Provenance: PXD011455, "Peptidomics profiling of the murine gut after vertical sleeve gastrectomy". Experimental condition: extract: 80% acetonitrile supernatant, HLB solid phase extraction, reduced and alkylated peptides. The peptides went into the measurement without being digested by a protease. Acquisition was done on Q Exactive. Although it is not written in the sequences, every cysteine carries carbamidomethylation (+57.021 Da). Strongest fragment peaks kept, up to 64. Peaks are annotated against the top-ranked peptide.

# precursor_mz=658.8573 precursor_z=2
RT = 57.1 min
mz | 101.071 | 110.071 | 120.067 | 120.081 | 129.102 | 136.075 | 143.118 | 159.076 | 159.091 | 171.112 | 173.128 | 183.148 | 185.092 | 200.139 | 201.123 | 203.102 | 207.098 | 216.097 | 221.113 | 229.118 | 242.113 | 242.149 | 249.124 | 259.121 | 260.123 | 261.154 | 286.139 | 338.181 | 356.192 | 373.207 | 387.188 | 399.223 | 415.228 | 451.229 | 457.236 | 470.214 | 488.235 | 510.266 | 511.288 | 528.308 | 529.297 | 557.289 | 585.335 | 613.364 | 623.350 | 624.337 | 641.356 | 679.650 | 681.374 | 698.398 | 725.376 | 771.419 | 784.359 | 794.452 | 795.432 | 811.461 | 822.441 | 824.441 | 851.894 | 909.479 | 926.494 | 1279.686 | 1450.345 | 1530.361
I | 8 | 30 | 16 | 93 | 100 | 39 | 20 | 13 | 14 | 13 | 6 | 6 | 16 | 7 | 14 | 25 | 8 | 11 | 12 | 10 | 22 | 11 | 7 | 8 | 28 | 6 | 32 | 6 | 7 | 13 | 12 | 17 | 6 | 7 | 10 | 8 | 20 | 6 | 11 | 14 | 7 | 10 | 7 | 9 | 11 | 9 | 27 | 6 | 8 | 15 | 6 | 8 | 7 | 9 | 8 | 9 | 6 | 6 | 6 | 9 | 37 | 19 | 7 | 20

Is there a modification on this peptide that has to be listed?
Yes, it bears acetylation on the N-terminus.

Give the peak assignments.
120.07 [y1]; 203.10 [y2-H2O]; 221.11 [y2]; 242.15 [b2]; 260.12 [y3-H2O]; 286.14 [int. GID]; 338.18 [b3-H2O]; 356.19 [b3]; 373.21 [y4-H2O]; 387.19 [int. DLGT]; 399.22 [int. IGID]; 415.23 [int. KNTA]; 457.24 [b4]; 488.24 [y5-H2O]; 510.27 [b5-H2O]; 511.29 [b10-H2O^2+]; 613.36 [a6]; 623.35 [b6-H2O]; 624.34 [b6-NH3]; 641.36 [b6]; 771.42 [y8-H2O]; 794.45 [b8-NH3]; 811.46 [b8]; 909.48 [b9-NH3]; 926.49 [b9]

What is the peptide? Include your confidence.
* (ac)-AKNTAIGIDLGTT (confidence 0.99)

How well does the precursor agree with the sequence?
The theoretical value, m/z 658.8564, yields a relative error of +1.3 ppm.

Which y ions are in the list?
y1 and y2.